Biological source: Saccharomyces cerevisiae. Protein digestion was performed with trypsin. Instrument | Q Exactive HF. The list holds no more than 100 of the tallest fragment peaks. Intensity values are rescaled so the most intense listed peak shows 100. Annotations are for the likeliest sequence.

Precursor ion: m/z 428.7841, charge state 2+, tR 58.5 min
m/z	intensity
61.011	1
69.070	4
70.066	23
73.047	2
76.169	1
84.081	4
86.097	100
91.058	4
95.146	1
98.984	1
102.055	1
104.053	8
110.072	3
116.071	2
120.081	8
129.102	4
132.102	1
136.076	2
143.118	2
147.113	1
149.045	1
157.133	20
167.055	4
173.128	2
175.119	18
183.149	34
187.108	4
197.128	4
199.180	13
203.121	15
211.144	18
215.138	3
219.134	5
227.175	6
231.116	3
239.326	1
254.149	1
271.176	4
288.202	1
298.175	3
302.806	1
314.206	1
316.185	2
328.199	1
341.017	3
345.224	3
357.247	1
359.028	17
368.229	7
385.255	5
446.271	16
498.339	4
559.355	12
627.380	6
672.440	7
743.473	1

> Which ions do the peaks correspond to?
86.097 imm. L/I
157.133 a2
175.119 y1
197.128 IT-H2O internal
199.180 II-CO internal
215.138 IT internal
227.175 II internal
271.176 y2-NH3
288.202 y2
328.199 y3-NH3
345.224 y3
446.271 y4
559.355 y5
672.440 y6
743.473 y7

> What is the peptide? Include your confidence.
IAIITGIR [99%]

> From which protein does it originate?
Protein SHQ1 (SHQ1, P40486), residues 367 to 374.

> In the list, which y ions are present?
y1, y2, y3, y4, y5, y6 and y7.

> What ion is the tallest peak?
m/z 86.097 is due to imm. L/I, that is, the immonium ion of leucine or isoleucine.

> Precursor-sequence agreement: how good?
m/z calculated: 428.7844. Resulting error: -0.6 ppm.